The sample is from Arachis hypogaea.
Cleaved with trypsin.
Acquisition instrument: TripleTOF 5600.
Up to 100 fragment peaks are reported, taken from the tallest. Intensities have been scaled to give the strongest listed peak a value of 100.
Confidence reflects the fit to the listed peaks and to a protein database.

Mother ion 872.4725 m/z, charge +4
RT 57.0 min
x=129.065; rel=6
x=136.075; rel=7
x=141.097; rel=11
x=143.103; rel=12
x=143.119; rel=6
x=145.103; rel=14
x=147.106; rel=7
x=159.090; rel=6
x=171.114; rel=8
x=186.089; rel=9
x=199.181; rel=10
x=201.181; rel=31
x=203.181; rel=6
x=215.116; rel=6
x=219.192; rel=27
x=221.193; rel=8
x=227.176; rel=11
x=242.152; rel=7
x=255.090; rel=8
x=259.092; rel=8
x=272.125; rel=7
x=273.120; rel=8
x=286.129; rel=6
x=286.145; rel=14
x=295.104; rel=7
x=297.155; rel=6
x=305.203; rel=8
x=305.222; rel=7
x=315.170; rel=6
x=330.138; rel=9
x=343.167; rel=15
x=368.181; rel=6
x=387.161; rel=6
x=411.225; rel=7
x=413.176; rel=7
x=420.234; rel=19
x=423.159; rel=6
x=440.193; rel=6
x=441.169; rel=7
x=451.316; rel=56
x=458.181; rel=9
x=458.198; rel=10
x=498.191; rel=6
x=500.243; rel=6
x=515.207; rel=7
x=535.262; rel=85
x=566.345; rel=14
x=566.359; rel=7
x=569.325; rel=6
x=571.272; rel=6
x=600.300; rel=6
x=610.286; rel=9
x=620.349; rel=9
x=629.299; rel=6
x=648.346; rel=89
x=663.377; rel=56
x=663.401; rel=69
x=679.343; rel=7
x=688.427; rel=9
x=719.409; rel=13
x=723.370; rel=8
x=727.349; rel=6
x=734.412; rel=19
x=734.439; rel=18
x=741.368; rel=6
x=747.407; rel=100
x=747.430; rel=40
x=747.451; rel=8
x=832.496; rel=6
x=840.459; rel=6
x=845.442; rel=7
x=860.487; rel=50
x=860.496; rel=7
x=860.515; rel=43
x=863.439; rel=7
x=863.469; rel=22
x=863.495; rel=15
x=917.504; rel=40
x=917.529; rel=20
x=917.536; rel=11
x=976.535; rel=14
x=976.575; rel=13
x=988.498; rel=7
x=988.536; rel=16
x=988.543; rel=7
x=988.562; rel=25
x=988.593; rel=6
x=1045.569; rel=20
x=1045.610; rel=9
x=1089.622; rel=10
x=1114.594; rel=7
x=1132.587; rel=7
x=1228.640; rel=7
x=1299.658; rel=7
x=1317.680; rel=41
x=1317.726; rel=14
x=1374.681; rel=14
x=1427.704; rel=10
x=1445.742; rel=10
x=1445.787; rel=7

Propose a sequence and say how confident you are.
[+304.2054]-DDLVIGAGSNAGALLVDGLGDGILLEAPDK[+304.2054]
Posterior probability: 99%

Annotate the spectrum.
273.12 [internal SNA]; 330.14 [internal AGSN]; 420.23 [b1+]; 451.32 [y1+]; 535.26 [b2+]; 566.35 [y2+]; 620.35 [a3+]; 648.35 [b3+]; 663.40 [y3+]; 734.44 [y4+]; 747.43 [b4+]; 860.50 [b5+]; 863.47 [y5+]; 917.53 [b6+]; 976.58 [y6+]; 988.56 [b7+]; 1045.57 [b8+]; 1089.62 [y7+]; 1114.59 [b9-H2O+]; 1132.59 [b9+]; 1228.64 [b10-H2O+]; 1299.66 [b11-H2O+]; 1317.68 [b11+]; 1374.68 [b12+]; 1445.74 [b13+]

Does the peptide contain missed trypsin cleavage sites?
Zero.

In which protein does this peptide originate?
4-hydroxy-3-methylbut-2-en-1-yl diphosphate synthase (ferredoxin), chloroplastic (Ahy_A08g039301, A0A445BVW2), residues 659 to 688 (other genes whose proteins hold it: 1).